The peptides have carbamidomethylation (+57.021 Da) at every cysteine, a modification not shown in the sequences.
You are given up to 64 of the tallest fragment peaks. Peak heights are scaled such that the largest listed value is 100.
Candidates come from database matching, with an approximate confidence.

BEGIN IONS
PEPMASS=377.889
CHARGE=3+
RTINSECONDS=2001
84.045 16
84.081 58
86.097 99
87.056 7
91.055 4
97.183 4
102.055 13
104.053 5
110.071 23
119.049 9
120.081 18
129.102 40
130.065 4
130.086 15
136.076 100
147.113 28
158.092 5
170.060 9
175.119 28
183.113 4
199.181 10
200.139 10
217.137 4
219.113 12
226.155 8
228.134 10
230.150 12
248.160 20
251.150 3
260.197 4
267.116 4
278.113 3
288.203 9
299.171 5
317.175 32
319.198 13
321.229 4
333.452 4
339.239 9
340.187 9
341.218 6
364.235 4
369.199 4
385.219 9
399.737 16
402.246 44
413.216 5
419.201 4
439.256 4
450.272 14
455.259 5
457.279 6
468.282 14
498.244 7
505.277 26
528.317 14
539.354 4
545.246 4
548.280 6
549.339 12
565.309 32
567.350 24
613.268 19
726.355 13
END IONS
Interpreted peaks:
175.12  y1 +R
288.20  y2 +I
402.25  y3 +N
565.31  y4 +Y
226.16  b2 +KP
339.24  b3 +I
468.28  b4 +E
567.35  b5 +V
158.09  y1-NH3
385.22  y3-NH3
548.28  y4-NH3
321.23  b3-H2O
450.27  b4-H2O
549.34  b5-H2O
539.35  a5
200.14  int NI-CO
228.13  int NI
278.11  int YN
340.19  int PIE
439.26  int PIEV
84.05  immonium E-H2O
84.08  immonium K-NH3
86.10  immonium L/I
87.06  immonium N
102.06  immonium E
136.08  immonium Y
Hits:
1. KPIEVYNIR (0.99)
Modifications: none
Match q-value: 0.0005
Measured neutral mass: 1130.645 Da
Order taken from the database: K1-P2

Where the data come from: The sample was taken from Schistosoma mansoni. The digestion used trypsin.